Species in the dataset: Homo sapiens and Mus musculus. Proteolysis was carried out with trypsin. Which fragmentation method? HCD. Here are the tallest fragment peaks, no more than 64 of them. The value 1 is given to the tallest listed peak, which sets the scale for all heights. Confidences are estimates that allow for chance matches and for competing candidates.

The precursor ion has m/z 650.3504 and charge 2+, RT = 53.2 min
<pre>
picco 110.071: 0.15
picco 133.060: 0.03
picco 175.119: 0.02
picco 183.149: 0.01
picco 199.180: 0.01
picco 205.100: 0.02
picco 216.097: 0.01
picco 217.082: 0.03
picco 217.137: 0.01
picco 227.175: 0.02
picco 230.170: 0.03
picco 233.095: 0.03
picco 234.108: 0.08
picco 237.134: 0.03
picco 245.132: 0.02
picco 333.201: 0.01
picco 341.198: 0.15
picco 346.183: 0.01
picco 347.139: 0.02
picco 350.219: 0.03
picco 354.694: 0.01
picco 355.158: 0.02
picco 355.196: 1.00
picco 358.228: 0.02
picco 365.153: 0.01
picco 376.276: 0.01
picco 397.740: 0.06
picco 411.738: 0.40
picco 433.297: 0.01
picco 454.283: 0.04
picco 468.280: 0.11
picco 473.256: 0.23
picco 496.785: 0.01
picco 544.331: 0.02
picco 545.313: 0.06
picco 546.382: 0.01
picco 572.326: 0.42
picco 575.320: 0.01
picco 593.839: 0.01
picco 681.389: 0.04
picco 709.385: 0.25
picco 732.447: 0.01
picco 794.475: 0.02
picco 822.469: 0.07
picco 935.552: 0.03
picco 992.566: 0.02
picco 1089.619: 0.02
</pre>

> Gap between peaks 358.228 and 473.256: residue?
Here the gap is 115.028, a match for aspartate (D) with its residue mass of 115.027.

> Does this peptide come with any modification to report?
Yes. What should be reported: a TMT 6/10/11-plex tag on the N-terminus.

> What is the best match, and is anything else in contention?
(+229.16)-QDVHLLMTN (prob. 0.99)

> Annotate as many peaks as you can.
133.06 [y1 +N]; 234.11 [y2 +T]; 365.15 [y3 +M]; 358.23 [b1 +(+229.16)-Q]; 473.26 [b2 +D]; 572.33 [b3 +V]; 709.39 [b4 +H]; 355.20 [b4²⁺]; 822.47 [b5 +L]; 411.74 [b5²⁺]; 935.55 [b6 +L]; 468.28 [b6²⁺]; 216.10 [y2-H2O]; 217.08 [y2-NH3]; 347.14 [y3-H2O]; 575.32 [b8-H2O²⁺]; 544.33 [a3]; 681.39 [a4]; 794.48 [a5]; 199.18 [LL-CO internal]; 205.10 [MT-CO internal]; 217.14 [LM-CO internal]; 227.18 [LL internal]; 233.10 [MT internal]; 237.13 [VH internal]; 245.13 [LM internal]; 346.18 [LMT internal]; 350.22 [VHL internal]; 110.07 [Imm-H]; 230.17 [whole tag]

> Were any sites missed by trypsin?
None present.

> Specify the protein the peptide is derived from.
AP-1 complex subunit gamma-1 (AP1G1, O43747, Homo sapiens), residues 97 to 105 (not unique: other genes encoding it, 1).

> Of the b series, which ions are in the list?
b1, b2, b3, b4, b5 and b6.

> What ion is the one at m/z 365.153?
The peak at m/z 365.153 comes from y3, that is, the last 3 residues (MTN), charge 1+.